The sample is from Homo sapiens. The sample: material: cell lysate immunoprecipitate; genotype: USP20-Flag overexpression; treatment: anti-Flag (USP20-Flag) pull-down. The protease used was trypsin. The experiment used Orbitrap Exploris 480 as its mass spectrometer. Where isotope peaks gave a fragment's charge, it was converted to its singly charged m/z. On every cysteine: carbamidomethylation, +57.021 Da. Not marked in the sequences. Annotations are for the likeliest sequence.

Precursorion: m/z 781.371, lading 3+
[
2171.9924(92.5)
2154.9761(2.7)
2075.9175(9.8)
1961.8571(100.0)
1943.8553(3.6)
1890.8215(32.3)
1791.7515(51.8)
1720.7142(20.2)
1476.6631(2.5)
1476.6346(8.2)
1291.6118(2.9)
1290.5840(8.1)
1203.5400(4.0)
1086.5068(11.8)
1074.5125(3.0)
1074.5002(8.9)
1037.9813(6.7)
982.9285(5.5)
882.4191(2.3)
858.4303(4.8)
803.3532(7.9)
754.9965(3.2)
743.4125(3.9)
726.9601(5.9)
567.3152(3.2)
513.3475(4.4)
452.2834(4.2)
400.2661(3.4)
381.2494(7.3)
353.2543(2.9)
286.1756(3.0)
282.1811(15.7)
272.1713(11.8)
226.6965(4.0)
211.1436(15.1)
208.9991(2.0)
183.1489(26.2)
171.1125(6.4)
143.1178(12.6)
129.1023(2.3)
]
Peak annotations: 143.1178 a2+ | 171.1125 b2+ | 183.1489 internal PI-CO | 211.1436 internal PI | 272.1713 y2+ | 282.1811 internal PIA | 353.2543 a4+ | 381.2494 b4+ | 400.2661 y3+ | 452.2834 b5+ | 513.3475 y4+ | 567.3152 internal PIAVAD | 743.4125 y6+ | 803.3532 y14++ | 858.4303 y7+ | 1037.9813 y19++ | 1074.5002 y9+ | 1086.5068 y20++ | 1203.5400 y10+ | 1290.5840 y11+ | 1476.6346 y13+ | 1720.7142 y15+ | 1791.7515 y16+ | 1890.8215 y17+ | 1943.8553 y18-H2O+ | 1961.8571 y18+ | 2154.9761 y20-NH3+ | 2171.9924 y20+
What it could be:
1. AVPIAVADEGESESEDDDLKPR: 99%
Mods: none
Elemental formula: C97H156N26O41
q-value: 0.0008
Protein match: Ubiquitin carboxyl-terminal hydrolase 20 (USP20, Q9Y2K6)
Organism: Homo sapiens